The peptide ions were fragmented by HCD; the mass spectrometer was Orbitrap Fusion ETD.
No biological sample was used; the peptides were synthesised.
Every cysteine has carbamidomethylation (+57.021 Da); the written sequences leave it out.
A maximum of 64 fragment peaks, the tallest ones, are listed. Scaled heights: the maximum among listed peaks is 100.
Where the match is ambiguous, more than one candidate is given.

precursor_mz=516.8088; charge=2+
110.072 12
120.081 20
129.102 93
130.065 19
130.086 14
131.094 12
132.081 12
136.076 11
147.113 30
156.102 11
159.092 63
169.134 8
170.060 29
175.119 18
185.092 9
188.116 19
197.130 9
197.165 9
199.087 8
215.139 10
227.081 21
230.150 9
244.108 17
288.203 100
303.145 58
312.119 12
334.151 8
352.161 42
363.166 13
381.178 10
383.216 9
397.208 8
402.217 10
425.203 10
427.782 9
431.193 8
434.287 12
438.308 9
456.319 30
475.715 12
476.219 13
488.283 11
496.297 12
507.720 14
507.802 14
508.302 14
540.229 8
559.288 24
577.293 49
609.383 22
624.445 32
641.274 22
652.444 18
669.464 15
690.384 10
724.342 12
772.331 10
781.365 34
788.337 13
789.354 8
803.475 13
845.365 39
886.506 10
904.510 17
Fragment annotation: 129.102 (y1-H2O+), 577.293 (y5+), 147.113 (y1+), 456.319 (b4+), 559.288 (y5-H2O+), 904.510 (y8+), 130.086 (y1-NH3+), 508.302 (prec-NH3++), 507.802 (prec-H2O++), 803.475 (y7+), 886.506 (b8+), 690.384 (y6+), 438.308 (b4-H2O+), 230.150 (b2+)
Match: KTLLMDALK (prob. 98%)
Elemental formula: C46H85N11O13S
Error: -1.8 ppm
Matched intensity: 27%
Bonds covered: 5 of 8
Observed mass: 1031.603 Da
Order not shown by the fragments: M5-L8